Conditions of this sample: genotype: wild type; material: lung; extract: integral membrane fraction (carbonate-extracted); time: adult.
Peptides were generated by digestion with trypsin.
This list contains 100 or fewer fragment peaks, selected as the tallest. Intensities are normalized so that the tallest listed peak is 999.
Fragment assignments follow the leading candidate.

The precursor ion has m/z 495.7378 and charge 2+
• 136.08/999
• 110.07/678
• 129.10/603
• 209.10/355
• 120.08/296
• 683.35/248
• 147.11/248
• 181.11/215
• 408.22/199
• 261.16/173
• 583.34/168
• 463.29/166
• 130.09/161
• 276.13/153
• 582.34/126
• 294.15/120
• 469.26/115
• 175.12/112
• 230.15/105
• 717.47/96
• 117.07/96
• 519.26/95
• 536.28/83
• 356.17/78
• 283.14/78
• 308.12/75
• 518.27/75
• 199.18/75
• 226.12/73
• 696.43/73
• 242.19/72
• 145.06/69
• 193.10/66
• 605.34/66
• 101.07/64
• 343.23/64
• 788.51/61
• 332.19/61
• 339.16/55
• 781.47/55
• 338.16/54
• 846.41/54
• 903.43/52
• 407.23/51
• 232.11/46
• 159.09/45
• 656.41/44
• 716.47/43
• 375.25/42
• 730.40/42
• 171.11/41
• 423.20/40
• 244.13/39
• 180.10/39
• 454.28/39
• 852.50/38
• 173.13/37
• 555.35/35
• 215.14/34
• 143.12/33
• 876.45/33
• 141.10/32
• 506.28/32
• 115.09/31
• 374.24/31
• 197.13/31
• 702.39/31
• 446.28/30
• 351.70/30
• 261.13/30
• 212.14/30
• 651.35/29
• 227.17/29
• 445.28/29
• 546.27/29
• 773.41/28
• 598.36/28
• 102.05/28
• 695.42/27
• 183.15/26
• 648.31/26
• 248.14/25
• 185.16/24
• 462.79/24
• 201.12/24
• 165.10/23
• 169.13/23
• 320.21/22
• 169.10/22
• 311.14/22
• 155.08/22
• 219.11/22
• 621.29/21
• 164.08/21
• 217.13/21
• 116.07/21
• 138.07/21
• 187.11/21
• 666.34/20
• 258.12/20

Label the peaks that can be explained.
y1 at 147.11, y2 at 261.16, y3 at 408.22, y4 at 536.28, y5 at 683.35, y6 at 846.41, y7 at 903.43, b2 at 145.06, b3 at 308.12, y1-H2O at 129.10, y1-NH3 at 130.09, y2-NH3 at 244.13, y4-H2O at 518.27, y4-NH3 at 519.26, a2 at 117.07, int FQF at 423.20, Imm-Q at 101.07, Imm-F at 120.08, Imm-Y at 136.08

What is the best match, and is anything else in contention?
SGYFQFNK
How sure: firm
Looks chimeric with: HAFLILM[Oxidation]K, charge 2, m/z 494.79; its peaks: b2 at 209.10, y2 at 294.15, b3 at 356.17, y3 at 407.23, b4 at 469.26, b5 at 582.34, b6 at 695.42